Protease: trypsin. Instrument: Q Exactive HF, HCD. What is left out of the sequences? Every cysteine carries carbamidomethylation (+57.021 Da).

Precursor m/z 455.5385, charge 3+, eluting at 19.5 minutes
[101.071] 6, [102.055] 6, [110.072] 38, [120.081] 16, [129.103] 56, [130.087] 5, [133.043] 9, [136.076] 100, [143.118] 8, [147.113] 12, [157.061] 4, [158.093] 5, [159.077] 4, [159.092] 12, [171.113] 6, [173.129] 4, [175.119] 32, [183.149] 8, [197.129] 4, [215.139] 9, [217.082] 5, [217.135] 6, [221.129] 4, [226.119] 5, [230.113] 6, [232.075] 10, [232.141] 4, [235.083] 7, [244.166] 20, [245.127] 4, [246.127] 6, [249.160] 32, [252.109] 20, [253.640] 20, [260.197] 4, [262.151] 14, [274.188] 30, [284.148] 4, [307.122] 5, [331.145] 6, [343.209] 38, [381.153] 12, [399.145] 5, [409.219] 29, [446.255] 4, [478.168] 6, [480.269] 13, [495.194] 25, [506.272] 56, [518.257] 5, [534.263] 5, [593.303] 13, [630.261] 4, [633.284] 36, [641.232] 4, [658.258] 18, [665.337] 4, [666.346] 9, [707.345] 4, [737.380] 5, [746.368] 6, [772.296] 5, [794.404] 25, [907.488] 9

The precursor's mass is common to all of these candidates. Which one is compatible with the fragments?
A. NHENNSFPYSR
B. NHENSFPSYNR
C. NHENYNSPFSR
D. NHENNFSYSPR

Final answer: C, NHENYNSPFSR.

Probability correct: 99%
Fragment ions: {"immonium E": 102.055, "immonium H": 110.072, "immonium F": 120.081, "immonium Y": 136.076, "y(1)-NH3": 158.093, "y(1)": 175.119, "b(2)-NH3": 235.083, "y(2)-NH3": 245.127, "b(2)": 252.109, "y(4)²⁺": 253.640, "y(2)": 262.151, "b(3)": 381.153, "y(3)": 409.219, "b(4)-NH3": 478.168, "b(4)": 495.194, "y(4)": 506.272, "y(5)": 593.303, "a(5)": 630.261, "b(5)-NH3": 641.232, "b(5)": 658.258, "y(6)": 707.345, "b(6)": 772.296}